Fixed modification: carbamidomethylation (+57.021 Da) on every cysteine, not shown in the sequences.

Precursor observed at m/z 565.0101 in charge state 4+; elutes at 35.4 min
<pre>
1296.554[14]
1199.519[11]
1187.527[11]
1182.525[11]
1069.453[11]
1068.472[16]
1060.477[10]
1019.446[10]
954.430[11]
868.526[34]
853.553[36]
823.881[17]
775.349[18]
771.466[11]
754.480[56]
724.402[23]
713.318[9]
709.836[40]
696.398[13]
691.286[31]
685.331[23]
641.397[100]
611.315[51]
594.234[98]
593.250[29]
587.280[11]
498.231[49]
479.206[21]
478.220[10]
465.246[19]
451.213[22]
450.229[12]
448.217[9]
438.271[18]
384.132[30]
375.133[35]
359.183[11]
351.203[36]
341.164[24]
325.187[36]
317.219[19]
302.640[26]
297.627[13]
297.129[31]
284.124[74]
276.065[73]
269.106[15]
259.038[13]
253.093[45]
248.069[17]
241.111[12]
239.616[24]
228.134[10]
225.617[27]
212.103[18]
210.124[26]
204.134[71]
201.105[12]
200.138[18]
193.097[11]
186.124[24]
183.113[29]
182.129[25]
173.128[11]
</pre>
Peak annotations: 594.234 b5-NH3, 204.134 y2, 709.836 y12^2, 351.203 y3, 297.129 b5-H2O^2, 691.286 b6-NH3, 384.132 MHD internal, 593.250 b5-H2O, 210.124 b2-H2O, 341.164 b3-H2O, 186.124 y2-H2O, 239.616 b4-H2O^2, 685.331 y6, 479.206 b4-NH3, 465.246 y4, 775.349 y13^2, 200.138 a2, 823.881 y14^2, 359.183 AMR internal, 587.280 PMAMR internal, 228.134 b2, 478.220 b4-H2O, 1060.477 y9, 448.217 y4-NH3
Call: QVMHDPMAMRPFMGYNFGK, 0.99
PTMs: none
Formula: C100H149N27O25S4
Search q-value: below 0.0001
Precursor neutral mass: 2256.011 Da

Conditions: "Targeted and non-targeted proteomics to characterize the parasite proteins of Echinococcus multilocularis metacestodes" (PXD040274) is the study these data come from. Organism of origin: Echinococcus multilocularis. Protein cleavage by trypsin. MS/MS fragmentation: HCD.